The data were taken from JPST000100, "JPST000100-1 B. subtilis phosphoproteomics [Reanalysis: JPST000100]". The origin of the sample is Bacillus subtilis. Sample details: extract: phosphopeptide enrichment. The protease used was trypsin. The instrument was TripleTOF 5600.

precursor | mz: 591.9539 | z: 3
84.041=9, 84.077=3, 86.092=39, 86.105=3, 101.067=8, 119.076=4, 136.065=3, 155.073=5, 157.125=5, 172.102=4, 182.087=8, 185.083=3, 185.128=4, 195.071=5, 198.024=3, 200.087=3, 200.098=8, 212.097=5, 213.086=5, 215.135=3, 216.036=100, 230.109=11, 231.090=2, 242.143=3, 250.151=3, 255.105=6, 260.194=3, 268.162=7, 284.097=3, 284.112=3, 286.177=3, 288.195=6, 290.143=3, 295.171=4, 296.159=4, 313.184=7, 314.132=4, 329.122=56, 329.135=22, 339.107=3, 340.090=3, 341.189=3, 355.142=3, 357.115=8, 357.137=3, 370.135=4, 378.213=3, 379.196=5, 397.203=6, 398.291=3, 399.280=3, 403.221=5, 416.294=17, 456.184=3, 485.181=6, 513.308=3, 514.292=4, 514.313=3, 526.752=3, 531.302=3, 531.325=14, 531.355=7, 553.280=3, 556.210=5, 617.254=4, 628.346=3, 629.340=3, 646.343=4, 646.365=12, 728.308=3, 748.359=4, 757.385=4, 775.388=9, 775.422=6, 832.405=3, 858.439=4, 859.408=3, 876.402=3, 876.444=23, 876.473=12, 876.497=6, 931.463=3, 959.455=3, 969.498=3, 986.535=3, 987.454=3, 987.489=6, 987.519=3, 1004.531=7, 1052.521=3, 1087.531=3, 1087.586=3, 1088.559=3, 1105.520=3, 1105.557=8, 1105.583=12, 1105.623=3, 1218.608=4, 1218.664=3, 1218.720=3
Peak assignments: 329.122 a2 | 876.444 y7 | 416.294 y3 | 531.325 y4 | 775.388 y6 | 1105.557 y9 | 357.115 b2 | 313.184 IQA internal | 987.489 y8-NH3 | 485.181 b3 | 556.210 b4 | 379.196 y6-H2O++ | 514.292 y4-NH3 | 646.343 y5 | 757.385 y6-H2O | 1218.608 y10 | 858.439 y7-H2O | 513.308 y4-H2O | 553.280 y9++ | 1087.531 y9-H2O | 260.194 y2 | 339.107 b2-H2O | 628.346 y5-H2O | 859.408 y7-NH3
Top hit: Y[+79.9663]IQAITQTEDDRIK, very high, 99%
Chemical formula: C73H121N20O29P
Precursor mass error: +3.0 ppm
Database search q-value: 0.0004
Protein's organism: Bacillus subtilis
Order taken from the database: Y1-I2, T6-Q7, I13-K14